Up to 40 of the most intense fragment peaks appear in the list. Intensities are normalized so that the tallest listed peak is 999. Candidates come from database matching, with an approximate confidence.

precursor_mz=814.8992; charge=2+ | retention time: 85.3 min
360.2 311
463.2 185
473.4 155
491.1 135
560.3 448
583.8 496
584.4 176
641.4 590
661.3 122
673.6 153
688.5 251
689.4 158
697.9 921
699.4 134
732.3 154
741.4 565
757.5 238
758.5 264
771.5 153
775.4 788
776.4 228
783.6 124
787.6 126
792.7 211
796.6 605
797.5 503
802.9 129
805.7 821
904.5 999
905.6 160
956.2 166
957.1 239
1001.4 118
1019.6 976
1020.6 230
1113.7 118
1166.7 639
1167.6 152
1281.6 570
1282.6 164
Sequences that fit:
- FSIDFDESQSIGKR, probability 0.99
Chemical formula: C71H109N19O25 | Precursor error: -0.2 ppm | Source protein: Glycine--tRNA ligase (glyQS, A6QHA8) | Location: 397-410 | Organism: Staphylococcus aureus | Observed mass: 1627.784 Da | Residues the ladder does not order: G12-R14
Fragment ions:
* 360.2 = y3
* 473.4 = y4
* 560.3 = y5
* 688.5 = y6
* 775.4 = y7
* 904.5 = y8
* 1019.6 = y9
* 1166.7 = y10
* 583.8 = y10^2
* 1281.6 = y11
* 641.4 = y11^2
* 697.9 = y12^2
* 741.4 = y13^2
* 463.2 = b4
* 757.5 = y7-H2O
* 758.5 = y7-NH3
* 805.7 = p-H2O^2
* 776.4 = y7 M+1
* 905.6 = y8 M+1
* 1020.6 = y9 M+1
* 1167.6 = y10 M+1
* 1282.6 = y11 M+1

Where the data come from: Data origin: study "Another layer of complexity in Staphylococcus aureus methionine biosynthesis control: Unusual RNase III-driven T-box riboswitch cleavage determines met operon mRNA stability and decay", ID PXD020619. Source species: Staphylococcus aureus subsp. aureus str. Newman. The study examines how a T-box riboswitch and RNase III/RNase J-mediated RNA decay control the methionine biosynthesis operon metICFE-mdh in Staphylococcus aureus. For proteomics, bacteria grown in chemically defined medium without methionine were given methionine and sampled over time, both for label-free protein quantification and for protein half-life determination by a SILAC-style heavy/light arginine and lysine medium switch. Digestion: trypsin. The method of fragmentation was CID. Fragments were measured at unit resolution, so match them within 0.5 m/z.